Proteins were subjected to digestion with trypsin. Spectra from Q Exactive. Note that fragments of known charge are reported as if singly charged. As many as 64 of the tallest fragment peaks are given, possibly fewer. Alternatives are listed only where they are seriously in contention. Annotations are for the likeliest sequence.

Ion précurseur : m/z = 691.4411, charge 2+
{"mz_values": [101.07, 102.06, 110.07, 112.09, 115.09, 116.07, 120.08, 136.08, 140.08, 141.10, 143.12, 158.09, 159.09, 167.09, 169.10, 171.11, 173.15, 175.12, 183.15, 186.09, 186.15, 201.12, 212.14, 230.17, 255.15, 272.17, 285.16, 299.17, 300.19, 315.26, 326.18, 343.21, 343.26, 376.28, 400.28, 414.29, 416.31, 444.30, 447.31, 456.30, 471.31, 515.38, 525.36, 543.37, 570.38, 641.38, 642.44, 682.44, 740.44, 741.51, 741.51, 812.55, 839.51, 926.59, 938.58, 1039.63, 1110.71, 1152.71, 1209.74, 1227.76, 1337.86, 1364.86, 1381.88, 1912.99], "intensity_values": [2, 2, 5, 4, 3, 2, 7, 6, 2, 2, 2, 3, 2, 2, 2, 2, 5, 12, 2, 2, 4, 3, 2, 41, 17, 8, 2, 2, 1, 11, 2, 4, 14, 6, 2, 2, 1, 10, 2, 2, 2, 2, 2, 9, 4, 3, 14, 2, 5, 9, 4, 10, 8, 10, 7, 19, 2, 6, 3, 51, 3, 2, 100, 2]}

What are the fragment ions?
175.12 [y1]; 272.17 [y2]; 343.21 [y3]; 456.30 [y4]; 641.38 [y6]; 740.44 [y7]; 839.51 [y8]; 938.58 [y9]; 1039.63 [y10]; 343.26 [b1]; 444.30 [b2]; 543.37 [b3]; 642.44 [b4]; 741.51 [b5]; 812.55 [b6]; 926.59 [b7]; 1110.71 [b9]; 158.09 [y1-NH3]; 255.15 [y2-NH3]; 326.18 [y3-NH3]; 525.36 [b3-H2O]; 315.26 [a1]; 416.31 [a2]; 515.38 [a3]; 682.44 [precursor-H2O^2+]; 1381.88 [precursor]; 285.16 [internal VAN]; 299.17 [internal ANL]; 300.19 [internal TVV]; 112.09 [imm(R-NH3)]; 230.17 [intact tag]

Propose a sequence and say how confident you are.
(tmt)-LTVVVANLAPR
Confidence in the match: 99%